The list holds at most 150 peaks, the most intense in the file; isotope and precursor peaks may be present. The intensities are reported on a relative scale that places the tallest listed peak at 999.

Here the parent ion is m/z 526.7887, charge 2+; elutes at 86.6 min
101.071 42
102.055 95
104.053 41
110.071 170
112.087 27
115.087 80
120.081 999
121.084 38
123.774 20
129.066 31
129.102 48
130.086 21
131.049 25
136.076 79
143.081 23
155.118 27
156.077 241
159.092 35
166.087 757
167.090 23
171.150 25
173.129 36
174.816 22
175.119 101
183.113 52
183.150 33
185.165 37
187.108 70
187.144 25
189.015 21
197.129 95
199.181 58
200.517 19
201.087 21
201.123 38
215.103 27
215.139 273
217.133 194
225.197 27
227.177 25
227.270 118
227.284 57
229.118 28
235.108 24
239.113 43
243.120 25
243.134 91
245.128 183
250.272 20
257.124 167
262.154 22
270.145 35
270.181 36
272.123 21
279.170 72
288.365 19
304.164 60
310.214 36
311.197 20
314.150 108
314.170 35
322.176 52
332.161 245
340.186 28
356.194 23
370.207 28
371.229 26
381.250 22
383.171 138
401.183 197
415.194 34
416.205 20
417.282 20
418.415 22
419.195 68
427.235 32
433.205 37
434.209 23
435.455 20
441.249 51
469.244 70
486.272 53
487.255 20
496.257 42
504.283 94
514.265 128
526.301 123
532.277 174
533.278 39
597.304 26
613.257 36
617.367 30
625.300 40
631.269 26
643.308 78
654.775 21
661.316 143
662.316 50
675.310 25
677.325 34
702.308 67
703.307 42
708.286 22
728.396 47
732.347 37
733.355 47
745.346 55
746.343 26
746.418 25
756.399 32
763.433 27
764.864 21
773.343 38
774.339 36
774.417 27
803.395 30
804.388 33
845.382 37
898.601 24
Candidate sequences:
1. ELPFSSLIF	near certain
Monoisotopic mass: 1051.5590 Da
Mass error: +3.7 ppm
Share of listed intensity explained: 42%
Backbone bonds with an ion: 6 of 8
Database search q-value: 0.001
Observed mass: 1051.563 Da
Cleavage: one end was not made by the enzyme
Explained peaks: 166.087 -> y1, 279.170 -> y2, 243.134 -> b2, 340.186 -> b3, 487.255 -> b4, 661.316 -> b6, 322.176 -> b3-H2O, 469.244 -> b4-H2O, 643.308 -> b6-H2O, 756.399 -> b7-H2O, 102.055 -> a1, 215.139 -> a2, 314.150 -> int PFS-H2O, 332.161 -> int PFS, 419.195 -> int PFSS, 532.277 -> int PFSSL, 120.081 -> imm F, 121.084 -> imm F M+1, 167.090 -> y1 M+1, 533.278 -> int PFSSL M+1, 662.316 -> b6 M+1

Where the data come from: enzyme=trypsin. For these spectra the fragmentation method was HCD.